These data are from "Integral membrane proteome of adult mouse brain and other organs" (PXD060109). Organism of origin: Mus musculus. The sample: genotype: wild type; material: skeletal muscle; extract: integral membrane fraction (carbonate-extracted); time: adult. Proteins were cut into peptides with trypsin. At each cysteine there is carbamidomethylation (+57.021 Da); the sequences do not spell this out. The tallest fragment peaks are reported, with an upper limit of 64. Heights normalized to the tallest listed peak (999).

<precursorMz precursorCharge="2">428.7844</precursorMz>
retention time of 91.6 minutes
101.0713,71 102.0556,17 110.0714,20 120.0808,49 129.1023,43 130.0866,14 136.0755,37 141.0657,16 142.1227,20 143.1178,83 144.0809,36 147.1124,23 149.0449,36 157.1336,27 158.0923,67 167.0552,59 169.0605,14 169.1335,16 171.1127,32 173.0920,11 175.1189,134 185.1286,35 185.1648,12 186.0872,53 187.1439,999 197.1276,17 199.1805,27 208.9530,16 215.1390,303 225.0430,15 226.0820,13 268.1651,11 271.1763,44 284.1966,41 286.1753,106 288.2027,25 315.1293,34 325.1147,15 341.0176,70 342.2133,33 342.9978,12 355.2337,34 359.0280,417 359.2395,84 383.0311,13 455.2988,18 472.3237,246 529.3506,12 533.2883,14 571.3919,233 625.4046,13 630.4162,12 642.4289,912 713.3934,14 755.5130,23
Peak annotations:
m/z 175.1189: y1+
m/z 288.2027: y2+
m/z 359.2395: y3+
m/z 472.3237: y4+
m/z 571.3919: y5+
m/z 642.4289: y6+
m/z 755.5130: y7+
m/z 215.1390: b2+
m/z 286.1753: b3+
m/z 158.0923: y1-NH3+
m/z 271.1763: y2-NH3+
m/z 342.2133: y3-NH3+
m/z 455.2988: y4-NH3+
m/z 625.4046: y6-NH3+
m/z 197.1276: b2-H2O+
m/z 268.1651: b3-H2O+
m/z 187.1439: a2+
m/z 143.1178: internal AV-CO
m/z 157.1336: internal LA-CO
m/z 171.1127: internal AV
m/z 185.1286: internal LA
m/z 284.1966: internal LAV
m/z 355.2337: internal AVLA
Putative IDs:
  TLAVLALR | very high
Mods: none
Formula: C39H73N11O10
Error: +0.1 ppm
Intensity explained: 74%
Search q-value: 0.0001
Organism: Mus musculus
Residues the ladder does not order: none